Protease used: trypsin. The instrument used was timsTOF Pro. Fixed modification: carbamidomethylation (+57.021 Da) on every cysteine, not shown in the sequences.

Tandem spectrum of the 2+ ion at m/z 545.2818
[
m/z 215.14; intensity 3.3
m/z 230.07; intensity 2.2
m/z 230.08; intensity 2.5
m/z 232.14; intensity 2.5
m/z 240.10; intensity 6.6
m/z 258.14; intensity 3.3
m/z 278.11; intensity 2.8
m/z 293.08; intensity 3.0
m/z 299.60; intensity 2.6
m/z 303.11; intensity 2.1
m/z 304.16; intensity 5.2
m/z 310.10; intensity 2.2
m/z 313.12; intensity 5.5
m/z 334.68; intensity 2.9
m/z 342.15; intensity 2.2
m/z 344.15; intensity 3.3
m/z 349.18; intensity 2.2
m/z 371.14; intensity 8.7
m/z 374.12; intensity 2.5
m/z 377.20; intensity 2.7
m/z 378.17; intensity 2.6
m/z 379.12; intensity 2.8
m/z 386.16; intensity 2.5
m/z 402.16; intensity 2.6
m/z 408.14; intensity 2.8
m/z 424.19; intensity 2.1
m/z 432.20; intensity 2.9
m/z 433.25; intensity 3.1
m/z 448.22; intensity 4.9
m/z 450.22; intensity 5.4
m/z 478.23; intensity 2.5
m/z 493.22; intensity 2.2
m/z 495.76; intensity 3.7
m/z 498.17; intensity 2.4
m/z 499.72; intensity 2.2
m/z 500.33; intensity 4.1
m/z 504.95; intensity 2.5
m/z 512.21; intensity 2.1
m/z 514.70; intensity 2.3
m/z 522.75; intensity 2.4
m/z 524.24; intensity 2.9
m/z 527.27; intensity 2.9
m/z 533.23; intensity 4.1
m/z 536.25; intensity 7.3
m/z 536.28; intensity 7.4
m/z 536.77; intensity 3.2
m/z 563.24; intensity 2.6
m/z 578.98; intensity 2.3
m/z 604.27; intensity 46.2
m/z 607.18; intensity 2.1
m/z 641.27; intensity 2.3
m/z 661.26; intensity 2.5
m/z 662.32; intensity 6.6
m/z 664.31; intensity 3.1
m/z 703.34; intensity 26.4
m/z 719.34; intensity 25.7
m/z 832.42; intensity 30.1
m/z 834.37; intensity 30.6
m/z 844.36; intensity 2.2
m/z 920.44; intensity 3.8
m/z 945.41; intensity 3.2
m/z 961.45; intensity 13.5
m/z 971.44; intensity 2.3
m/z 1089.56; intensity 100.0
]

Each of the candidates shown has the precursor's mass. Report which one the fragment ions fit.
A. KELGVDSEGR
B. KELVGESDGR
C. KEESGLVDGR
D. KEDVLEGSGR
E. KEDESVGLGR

Result: A, KELGVDSEGR.

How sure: 99%
Explained peaks:
232.14: y2
258.14: b2
448.22: y4
536.28: p-H2O++
536.77: p-NH3++
563.24: y5
662.32: y6
719.34: y7
832.42: y8
961.45: y9
1089.56: p